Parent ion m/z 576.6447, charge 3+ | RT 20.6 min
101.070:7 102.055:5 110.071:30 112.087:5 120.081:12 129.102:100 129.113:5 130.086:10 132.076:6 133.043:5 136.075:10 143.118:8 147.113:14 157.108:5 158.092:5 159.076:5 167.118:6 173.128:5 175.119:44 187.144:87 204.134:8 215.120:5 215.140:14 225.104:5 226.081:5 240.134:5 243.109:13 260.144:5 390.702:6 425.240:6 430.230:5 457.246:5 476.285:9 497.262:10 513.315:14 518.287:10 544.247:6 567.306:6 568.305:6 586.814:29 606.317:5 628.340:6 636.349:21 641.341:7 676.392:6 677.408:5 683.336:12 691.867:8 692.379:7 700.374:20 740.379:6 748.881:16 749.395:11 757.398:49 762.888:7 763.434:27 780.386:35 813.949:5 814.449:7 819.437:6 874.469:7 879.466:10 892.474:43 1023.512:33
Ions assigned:
immonium Q	101.070
immonium H	110.071
immonium R-NH3	112.087
immonium R	129.113
y1-H2O	157.108
y1-NH3	158.092
y1	175.119
a2	187.144
b2	215.140
internal-NQ	243.109
y6²⁺	390.702
b7²⁺	425.240
b4	457.246
y4	497.262
y8²⁺	518.287
y9²⁺	586.814
y10²⁺	636.349
y5	683.336
y11-NH3²⁺	691.867
y11²⁺	700.374
y12-NH3²⁺	748.881
y12²⁺	757.398
y6	780.386
y13²⁺	813.949
y13²⁺ iso1	814.449
y7	879.466
Likeliest peptide: TLNQVHRVPWGQHR
Reliability: 99%
Mods: none; Error: -0.3 ppm; Explained intensity: 51%; Bond coverage: 11 of 13; Observed mass: 1726.912 Da

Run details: Conditions of this sample: run type: standard. Fragmentation mode: HCD. Source: synthetic peptides.